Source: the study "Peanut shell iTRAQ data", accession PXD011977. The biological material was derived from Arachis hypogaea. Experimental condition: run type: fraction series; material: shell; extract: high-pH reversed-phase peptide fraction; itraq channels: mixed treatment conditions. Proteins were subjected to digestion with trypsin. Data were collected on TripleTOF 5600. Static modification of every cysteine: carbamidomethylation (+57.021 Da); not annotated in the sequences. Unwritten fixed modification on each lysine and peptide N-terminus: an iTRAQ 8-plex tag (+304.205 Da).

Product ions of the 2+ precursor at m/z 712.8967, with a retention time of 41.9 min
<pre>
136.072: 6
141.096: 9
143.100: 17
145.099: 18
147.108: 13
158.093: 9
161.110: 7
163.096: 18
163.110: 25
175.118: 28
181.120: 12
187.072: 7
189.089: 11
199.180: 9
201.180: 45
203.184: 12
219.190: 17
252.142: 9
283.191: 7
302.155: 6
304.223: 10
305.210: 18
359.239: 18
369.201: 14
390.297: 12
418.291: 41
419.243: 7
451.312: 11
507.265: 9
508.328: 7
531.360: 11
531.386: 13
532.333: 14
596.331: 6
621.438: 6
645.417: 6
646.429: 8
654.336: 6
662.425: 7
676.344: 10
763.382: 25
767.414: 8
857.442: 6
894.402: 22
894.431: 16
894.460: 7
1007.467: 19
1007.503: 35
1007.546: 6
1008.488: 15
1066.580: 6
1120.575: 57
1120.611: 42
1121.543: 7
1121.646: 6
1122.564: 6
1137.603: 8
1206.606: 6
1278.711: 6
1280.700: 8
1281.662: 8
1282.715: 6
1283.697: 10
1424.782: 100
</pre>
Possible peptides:
* LLMSMGEALR	secure, 99%
Monoisotopic mass: 1423.7834 Da
Mass error: -3.2 ppm
Bond coverage: 7 of 9
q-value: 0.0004
Precursor neutral mass: 1423.779 Da
Order not fixed by the main ion series: M5-E7
Peak labels:
ion	m/z
y1	175.118
y3	359.239
y6	676.344
y7	763.382
y8	894.431
y9	1007.503
b1	418.291
b2	531.386
b3	662.425
b8	1137.603
y1-NH3	158.093
a1	390.297